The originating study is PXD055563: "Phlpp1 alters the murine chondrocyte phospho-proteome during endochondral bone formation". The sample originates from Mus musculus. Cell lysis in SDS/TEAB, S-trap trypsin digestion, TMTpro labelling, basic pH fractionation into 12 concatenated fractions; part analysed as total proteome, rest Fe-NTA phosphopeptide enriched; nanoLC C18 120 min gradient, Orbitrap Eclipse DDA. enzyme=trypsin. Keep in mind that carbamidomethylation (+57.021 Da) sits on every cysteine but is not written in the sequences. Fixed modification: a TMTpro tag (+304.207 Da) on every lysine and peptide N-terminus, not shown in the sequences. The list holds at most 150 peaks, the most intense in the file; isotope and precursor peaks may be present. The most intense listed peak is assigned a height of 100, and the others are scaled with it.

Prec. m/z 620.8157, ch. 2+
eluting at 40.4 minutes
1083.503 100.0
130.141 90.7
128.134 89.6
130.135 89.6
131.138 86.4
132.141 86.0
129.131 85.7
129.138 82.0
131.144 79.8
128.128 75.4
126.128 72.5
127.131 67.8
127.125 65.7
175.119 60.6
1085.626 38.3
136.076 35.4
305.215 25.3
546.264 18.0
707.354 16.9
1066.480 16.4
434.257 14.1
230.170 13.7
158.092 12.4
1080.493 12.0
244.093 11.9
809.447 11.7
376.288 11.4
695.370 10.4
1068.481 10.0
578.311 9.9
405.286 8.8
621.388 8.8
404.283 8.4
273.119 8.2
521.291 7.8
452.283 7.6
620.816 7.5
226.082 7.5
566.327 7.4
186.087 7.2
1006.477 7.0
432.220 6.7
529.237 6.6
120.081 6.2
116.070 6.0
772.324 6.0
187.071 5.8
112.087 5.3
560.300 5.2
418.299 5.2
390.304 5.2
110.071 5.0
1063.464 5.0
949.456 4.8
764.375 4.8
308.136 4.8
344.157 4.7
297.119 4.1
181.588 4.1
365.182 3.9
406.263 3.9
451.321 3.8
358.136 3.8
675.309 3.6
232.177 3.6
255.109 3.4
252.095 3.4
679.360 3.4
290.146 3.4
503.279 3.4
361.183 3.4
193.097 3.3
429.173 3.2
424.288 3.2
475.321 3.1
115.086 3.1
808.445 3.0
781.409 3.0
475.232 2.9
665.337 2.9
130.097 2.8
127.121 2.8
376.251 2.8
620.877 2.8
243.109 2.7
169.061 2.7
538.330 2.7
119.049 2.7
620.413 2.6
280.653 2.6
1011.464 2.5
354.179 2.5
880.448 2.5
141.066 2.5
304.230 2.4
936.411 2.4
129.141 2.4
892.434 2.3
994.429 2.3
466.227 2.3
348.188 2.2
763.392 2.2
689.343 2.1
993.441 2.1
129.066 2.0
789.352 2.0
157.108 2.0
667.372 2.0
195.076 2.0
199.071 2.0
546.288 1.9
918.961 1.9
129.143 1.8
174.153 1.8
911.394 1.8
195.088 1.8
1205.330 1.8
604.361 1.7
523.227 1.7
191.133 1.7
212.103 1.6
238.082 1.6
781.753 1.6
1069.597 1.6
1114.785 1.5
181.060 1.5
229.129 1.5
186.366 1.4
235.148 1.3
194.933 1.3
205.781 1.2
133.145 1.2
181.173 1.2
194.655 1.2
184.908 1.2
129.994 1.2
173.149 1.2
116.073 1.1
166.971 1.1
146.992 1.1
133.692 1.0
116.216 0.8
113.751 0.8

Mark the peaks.
ion	m/z
y1	175.119
y2	290.146
y3	361.183
y4	432.220
y5	546.264
y6	675.309
y7	789.352
b1	452.283
b2	566.327
b3	695.370
b5	880.448
y1-H2O	157.108
y1-NH3	158.092
y2-NH3	273.119
y3-NH3	344.157
y5-NH3	529.237
y7-NH3	772.324
a1	424.288
a2	538.330
a3	667.372
p++	620.816
internal-NEN	358.136
internal-NENA	429.173
immonium R-NH3	112.087
immonium F	120.081
cleaved tag	305.215
reporter ion	126.128
reporter ion	127.121
reporter ion	127.125
reporter ion	127.131
reporter ion	128.128
reporter ion	128.134
reporter ion	129.131
reporter ion	129.138
reporter ion	129.141
reporter ion	129.143
reporter ion	130.135
reporter ion	130.141
reporter ion	131.138
reporter ion	131.144
reporter ion	132.141
reporter ion	133.145

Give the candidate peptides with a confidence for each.
- FNENAADR	confident

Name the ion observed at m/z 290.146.
m/z: 290.146 | Ion: y2 | Description: the last 2 residues (DR), charge 1+

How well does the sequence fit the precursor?
Calc. m/z 620.8157, error 0.0 ppm.

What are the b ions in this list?
b1, b2, b3 and b5.